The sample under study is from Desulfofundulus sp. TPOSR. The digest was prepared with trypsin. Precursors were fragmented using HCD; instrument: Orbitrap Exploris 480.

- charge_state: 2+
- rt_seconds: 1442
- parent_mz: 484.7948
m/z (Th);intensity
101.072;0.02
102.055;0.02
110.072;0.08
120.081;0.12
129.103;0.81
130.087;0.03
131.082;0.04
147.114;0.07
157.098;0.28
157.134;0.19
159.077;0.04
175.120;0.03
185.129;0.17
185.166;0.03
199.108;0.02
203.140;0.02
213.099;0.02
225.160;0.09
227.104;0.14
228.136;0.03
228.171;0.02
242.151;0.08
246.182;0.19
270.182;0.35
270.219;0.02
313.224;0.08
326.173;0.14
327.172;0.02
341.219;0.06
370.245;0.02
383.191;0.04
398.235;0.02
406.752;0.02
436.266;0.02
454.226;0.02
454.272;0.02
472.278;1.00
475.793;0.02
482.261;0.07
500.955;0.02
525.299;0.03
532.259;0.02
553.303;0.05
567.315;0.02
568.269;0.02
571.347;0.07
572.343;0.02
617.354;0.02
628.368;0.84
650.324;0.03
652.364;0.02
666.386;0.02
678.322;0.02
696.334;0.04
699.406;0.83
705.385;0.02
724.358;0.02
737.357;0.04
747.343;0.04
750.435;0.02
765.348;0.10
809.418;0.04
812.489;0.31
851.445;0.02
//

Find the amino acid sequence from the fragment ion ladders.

Charge 2+ and m/z 484.7948 put the neutral mass of the precursor at 967.575 Da.

Series: y; read from: C-terminus; start: water plus a proton (19.018):
y1 147.114: +128.096 = K
y2 246.182: +99.068 = V
y4 472.278: +226.096 = maybe E + P; order not shown
y5 571.347: +99.069 = V
y6 628.368: +57.021 = G
y7 699.406: +71.038 = A
y8 812.489: +113.083 = L/I
How far from the last y ion to MH+? 156.09 = maybe R, or G + V; order not shown

Stepping through the b ions from the N-terminus, beginning from a proton (1.007):
b ion 157.098: +156.091 = maybe R, or G + V; order not shown
b ion 270.182: +113.084 = L/I
b ion 341.219: +71.037 = A

That gives (156.091 Da)LAGV(226.096 Da)VK; these steps do not settle the rest. Each L may be isoleucine.

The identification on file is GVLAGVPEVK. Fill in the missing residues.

Gap 156.091 -> GV (156.090)
Gap 226.096 -> PE (226.095)
Total: 967.570 Da calculated, 967.575 Da from the precursor.

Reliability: 99%
Ion assignments: imm E = 102.06; a2 = 129.10; y1-NH3 = 130.09; y1 = 147.11; b2 = 157.10; internal LA-CO = 157.13; internal LA = 185.13; internal PE-CO = 199.11; internal PE = 227.10; internal AGV = 228.14; y2-H2O = 228.17; internal LAG = 242.15; y2 = 246.18; b3 = 270.18; a4 = 313.22; internal VPE = 326.17; b4 = 341.22; internal GVPE = 383.19; y8^2 = 406.75; y4-H2O = 454.27; y4 = 472.28; p-H2O^2 = 475.79; y5 = 571.35; y6 = 628.37; y7 = 699.41; y8 = 812.49